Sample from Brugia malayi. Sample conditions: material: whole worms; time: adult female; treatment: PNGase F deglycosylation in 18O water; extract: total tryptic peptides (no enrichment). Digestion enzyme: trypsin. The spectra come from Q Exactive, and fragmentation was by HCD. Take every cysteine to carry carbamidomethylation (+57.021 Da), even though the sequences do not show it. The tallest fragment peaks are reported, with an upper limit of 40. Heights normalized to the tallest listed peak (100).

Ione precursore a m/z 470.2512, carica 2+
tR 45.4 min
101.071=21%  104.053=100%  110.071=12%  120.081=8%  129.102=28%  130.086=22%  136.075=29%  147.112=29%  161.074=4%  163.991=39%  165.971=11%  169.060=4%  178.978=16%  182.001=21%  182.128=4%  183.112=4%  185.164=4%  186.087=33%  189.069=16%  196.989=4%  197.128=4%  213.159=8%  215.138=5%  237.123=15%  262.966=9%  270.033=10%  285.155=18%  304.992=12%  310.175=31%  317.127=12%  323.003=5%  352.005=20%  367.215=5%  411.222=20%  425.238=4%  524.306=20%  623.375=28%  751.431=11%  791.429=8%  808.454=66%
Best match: MGQVLTYK
Confidence: 99%
Error: -1.8 ppm
Matched intensity: 72%
Bond coverage: 7 of 7
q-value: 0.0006
Neutral mass: 938.488 Da
Residues whose order the peaks leave open: none
Peak labels: 104.053: imm. M, 808.454: y7, 186.087: internal-GQ, 310.175: y2, 136.075: imm. Y, 147.112: y1, 623.375: y5, 129.102: y1-H2O, 130.086: y1-NH3, 101.071: imm. Q, 524.306: y4, 411.222: y3, 285.155: internal-GQV, 189.069: b2, 317.127: b3, 751.431: y6, 791.429: y7-NH3, 213.159: internal-VL, 367.215: y6-H2O^2, 215.138: internal-LT, 161.074: a2, 185.164: internal-VL-CO, 197.128: internal-LT-H2O